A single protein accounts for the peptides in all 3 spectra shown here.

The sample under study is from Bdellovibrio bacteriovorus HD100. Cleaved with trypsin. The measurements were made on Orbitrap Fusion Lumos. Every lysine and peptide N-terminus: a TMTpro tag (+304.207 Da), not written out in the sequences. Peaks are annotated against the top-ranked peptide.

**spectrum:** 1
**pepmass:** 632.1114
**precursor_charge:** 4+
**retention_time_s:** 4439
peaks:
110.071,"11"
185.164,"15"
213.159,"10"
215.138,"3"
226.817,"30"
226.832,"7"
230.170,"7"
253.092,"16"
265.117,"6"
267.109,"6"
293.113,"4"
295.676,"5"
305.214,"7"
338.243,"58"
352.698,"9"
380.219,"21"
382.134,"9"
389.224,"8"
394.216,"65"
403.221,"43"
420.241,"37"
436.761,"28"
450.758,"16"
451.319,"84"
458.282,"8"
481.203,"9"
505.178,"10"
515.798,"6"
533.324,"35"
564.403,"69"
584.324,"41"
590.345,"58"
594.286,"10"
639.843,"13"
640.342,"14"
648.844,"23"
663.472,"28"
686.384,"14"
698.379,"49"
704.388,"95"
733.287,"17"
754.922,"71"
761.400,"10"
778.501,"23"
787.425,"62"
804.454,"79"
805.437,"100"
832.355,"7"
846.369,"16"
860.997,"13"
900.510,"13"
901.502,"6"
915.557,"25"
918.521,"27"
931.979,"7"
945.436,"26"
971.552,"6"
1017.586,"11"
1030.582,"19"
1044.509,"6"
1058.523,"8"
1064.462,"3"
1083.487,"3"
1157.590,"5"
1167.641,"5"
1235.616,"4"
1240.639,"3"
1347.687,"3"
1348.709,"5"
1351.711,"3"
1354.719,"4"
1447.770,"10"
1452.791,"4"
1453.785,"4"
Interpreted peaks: {"y1+ +K": 451.319, "y2+ +I": 564.403, "y3+ +V": 663.472, "y4+ +D": 778.501, "y5+ +H": 915.557, "y5++": 458.282, "y6+ +D": 1030.582, "y6++": 515.798, "y7+ +H": 1167.641, "y7++": 584.324, "y8++ +E": 648.844, "y9++ +V": 698.379, "y10++ +I": 754.922, "y11++ +V": 804.454, "y12++ +L": 860.997, "b1+ +D": 420.241, "b2+ +L": 533.324, "b3+ +G": 590.345, "b4+ +N": 704.388, "b5+ +T": 805.437, "b6+ +L": 918.521, "b7+ +V": 1017.586, "b14++": 931.979, "y8-H2O++": 639.843, "b4-H2O+": 686.384, "b5-H2O+": 787.425, "b6-H2O+": 900.510, "int. LV-CO": 185.164, "int. LV": 213.159, "int. TL": 215.138, "int. HD": 253.092, "int. EH": 267.109, "int. EHD": 382.134, "int. VEHD": 481.203, "int. HDHD": 505.178, "H immonium": 110.071, "intact tag": 305.214, "y8-H2O++ 13C": 640.342}
What it could be:
  DLGNTLVIVEHDHDVIK, high, 99%

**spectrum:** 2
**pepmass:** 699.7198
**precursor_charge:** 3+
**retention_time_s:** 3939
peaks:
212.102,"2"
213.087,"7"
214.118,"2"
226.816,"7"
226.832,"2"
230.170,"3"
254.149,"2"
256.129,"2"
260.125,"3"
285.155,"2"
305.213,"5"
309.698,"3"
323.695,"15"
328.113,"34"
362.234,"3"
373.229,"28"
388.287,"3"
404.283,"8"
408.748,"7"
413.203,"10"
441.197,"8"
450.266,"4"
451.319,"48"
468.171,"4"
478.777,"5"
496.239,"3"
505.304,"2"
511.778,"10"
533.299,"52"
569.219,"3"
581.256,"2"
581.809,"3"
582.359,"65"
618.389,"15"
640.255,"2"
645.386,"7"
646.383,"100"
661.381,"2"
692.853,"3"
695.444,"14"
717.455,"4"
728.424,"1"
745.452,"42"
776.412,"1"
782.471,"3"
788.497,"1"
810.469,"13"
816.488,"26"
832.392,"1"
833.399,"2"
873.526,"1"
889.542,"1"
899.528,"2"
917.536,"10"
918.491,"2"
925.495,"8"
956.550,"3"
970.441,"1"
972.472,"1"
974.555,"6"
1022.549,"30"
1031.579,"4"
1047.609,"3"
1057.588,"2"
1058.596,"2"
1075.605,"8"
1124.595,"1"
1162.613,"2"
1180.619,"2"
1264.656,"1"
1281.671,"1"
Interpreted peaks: {"y1+ +K": 451.319, "y2+ +M": 582.359, "y3+ +I": 695.444, "y4+ +D": 810.469, "y5+ +D": 925.495, "y6+ +P": 1022.549, "y6++": 511.778, "y8+ +GT": 1180.619, "y9+ +T": 1281.671, "b1+ +G": 362.234, "b3+ +GN": 533.299, "b4+ +I": 646.383, "b5+ +V": 745.452, "b6+ +A": 816.488, "b7+ +T": 917.536, "b8+ +G": 974.555, "b9+ +T": 1075.605, "y8-H2O+": 1162.613, "y8-H2O++": 581.809, "b5-NH3+": 728.424, "b7-H2O+": 899.528, "b8-H2O+": 956.550, "b9-H2O+": 1057.588, "a3+": 505.304, "a4+": 618.389, "a5+": 717.455, "a6+": 788.497, "a7+": 889.542, "a9+": 1047.609, "int. PD": 213.087, "int. GTP": 256.129, "int. TGT": 260.125, "int. GNI": 285.155, "int. PDD": 328.113, "int. PDDI": 441.197, "intact tag": 305.213, "b9-H2O+ 13C": 1058.596}
What it could be:
  GGNIVATGTPDDIMK, high, 99%

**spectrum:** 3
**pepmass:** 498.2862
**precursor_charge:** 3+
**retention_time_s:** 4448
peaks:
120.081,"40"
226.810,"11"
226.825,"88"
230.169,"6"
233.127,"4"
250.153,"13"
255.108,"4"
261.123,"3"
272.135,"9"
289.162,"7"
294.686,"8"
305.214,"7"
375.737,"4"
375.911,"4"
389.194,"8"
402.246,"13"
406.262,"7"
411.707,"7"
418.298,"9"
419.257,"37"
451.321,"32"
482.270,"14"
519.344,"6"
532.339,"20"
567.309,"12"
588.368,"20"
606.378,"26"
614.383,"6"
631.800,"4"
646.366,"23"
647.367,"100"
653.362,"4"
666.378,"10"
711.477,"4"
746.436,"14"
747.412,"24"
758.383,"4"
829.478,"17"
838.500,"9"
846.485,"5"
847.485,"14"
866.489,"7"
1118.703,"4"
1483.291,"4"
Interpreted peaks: {"y2+ +NR": 289.162, "y3+ +L": 402.246, "y4++ +P": 250.153, "y5+ +F": 646.366, "y6+ +T": 747.412, "y7+ +V": 846.485, "b1+ +N": 419.257, "b2+ +L": 532.339, "b3+ +D": 647.367, "b4+ +V": 746.436, "b5+ +T": 847.485, "y2-NH3+": 272.135, "y4-NH3+": 482.270, "b5-H2O+": 829.478, "F immonium": 120.081, "intact tag": 305.214}
What it could be:
  NLDVTFPLNR, high, 99%

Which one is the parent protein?
UvrABC system protein A (uvrA, Q6MRC9).

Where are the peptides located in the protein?
DLGNTLVIVEHDHDVIK (570-586), NLDVTFPLNR (662-671), GGNIVATGTPDDIMK (948-962).

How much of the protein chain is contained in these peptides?
4% of the protein: 42 of 982 residues.